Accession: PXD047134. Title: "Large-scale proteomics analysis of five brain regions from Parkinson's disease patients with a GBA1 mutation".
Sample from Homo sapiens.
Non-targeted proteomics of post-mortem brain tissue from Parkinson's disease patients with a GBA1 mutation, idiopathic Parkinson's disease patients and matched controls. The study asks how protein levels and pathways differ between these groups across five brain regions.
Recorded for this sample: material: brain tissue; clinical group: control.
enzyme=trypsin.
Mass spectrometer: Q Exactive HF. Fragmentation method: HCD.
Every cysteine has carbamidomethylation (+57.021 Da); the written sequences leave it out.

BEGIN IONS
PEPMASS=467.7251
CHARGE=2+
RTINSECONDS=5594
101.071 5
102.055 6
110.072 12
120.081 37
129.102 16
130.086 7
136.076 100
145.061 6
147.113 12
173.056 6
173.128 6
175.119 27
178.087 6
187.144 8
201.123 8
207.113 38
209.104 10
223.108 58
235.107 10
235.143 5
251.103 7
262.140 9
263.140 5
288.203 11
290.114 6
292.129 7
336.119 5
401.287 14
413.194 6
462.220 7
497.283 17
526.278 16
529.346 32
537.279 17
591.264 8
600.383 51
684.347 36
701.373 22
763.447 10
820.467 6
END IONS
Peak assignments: y1 175.119; y4 537.279; y5 684.347; b2 251.103; a2 223.108; int FS-CO 207.113; int FS 235.107; immonium Q 101.071; immonium F 120.081; immonium Y 136.076
Best candidate: SYFSQFR [85%]
Molecular formula: C44H59N11O12; Matched intensity: 50%; Backbone bonds with an ion: 3 of 6; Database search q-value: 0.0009; Neutral mass: 933.436 Da
Probable co-eluting peptide: DGYAQILR, charge 2, m/z 468.25; its peaks: b2 173.056; y2 288.203; b3 336.119; y3 401.287; y4 529.346; y5 600.383; y6 763.447; y7 820.467